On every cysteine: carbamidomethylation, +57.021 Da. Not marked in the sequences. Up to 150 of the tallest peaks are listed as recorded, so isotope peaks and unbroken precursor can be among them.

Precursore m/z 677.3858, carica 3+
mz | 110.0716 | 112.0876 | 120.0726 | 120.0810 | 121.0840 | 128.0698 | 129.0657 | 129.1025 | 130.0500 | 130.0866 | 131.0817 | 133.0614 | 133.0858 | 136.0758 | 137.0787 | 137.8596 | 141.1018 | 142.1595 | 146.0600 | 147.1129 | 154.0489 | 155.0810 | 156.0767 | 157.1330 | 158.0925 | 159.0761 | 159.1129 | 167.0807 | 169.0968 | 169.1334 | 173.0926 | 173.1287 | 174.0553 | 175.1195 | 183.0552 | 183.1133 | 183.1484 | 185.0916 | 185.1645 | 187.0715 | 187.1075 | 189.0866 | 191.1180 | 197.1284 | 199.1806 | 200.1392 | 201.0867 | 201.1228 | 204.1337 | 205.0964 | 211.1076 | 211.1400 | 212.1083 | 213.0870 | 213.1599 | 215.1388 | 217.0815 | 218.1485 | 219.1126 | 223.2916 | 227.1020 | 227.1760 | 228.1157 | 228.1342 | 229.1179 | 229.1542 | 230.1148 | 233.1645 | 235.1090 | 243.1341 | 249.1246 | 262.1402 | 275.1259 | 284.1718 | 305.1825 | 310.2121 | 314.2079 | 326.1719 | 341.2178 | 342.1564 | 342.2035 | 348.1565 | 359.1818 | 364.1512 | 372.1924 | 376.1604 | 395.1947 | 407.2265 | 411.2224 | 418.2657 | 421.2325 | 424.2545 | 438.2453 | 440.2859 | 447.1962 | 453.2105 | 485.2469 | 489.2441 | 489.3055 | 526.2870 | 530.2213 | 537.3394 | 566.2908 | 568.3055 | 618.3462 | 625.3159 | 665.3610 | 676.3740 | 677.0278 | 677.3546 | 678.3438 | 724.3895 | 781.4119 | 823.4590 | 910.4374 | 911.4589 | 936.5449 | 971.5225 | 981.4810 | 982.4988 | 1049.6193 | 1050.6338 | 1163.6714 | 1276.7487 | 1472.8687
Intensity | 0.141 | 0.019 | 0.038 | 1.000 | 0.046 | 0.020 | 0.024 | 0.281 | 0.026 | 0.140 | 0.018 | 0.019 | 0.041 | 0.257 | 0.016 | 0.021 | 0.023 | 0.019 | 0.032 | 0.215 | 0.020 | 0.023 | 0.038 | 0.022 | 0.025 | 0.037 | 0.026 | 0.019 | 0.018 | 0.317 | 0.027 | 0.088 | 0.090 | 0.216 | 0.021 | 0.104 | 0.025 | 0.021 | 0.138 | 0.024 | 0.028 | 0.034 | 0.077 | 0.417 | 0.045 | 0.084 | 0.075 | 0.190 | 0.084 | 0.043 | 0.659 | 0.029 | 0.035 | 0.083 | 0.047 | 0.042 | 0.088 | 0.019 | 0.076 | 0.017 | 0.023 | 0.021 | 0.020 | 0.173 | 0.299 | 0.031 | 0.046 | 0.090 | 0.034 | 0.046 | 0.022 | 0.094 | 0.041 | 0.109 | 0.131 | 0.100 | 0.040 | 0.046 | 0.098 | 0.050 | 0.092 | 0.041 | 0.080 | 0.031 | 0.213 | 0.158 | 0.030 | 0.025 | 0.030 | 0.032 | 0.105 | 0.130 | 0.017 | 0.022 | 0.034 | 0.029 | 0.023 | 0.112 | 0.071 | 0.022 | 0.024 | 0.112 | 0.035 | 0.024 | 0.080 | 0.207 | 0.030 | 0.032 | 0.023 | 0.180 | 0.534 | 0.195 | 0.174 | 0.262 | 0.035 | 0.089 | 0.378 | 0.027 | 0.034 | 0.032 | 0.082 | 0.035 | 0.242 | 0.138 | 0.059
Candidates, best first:
- (+42.01)-SVISEPVLNIIVVGFHHK (prob. 0.99)
PTMs: acetylation on the N-terminus | Precursor mass error: -0.2 ppm | Cleavages seen: 15 of 17 | Measured neutral mass: 2029.136 Da | Residues whose order the peaks leave open: S4-E5, P6-V7
Annotation:
147.11,y1
284.17,y2
421.23,y3
568.31,y4
625.32,y5
724.39,y6
823.46,y7
936.54,y8
1049.62,y9
1163.67,y10
1276.75,y11
1472.87,y13
130.05,b1
229.12,b2
342.20,b3
129.10,y1-H2O
130.09,y1-NH3
211.11,b2-H2O
411.22,b4-H2O
201.12,a2
314.21,a3
169.13,int. PV-CO
185.16,int. VI-CO
189.09,int. SE-CO
197.13,int. PV
199.18,int. II-CO
200.14,int. LN-CO
205.10,int. GF
213.16,int. VI
217.08,int. SE
227.10,int. EP
227.18,int. II
228.13,int. LN
275.13,int. HH
310.21,int. PVL
326.17,int. EPV
341.22,int. LNI
342.16,int. GFH
424.25,int. PVLN
440.29,int. VLNI
537.34,int. PVLNI
110.07,H immonium
120.08,F immonium
121.08,F immonium isotope
212.11,b2-H2O isotope

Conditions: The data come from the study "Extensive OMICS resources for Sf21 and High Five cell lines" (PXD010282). Species listed for the study: Spodoptera frugiperda and Trichoplusia ni. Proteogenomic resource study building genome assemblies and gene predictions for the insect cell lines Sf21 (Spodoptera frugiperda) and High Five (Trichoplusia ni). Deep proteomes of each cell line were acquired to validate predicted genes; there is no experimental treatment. Recorded for this sample: strain: Sf21; material: cells; extract: tryptic peptides, high pH reversed-phase prefractionated; method: MaxQuant Andromeda peak list, HCD FTMS. Proteolysis was carried out with trypsin. Fragment peaks have been charge-reduced to 1+ wherever their charge could be determined.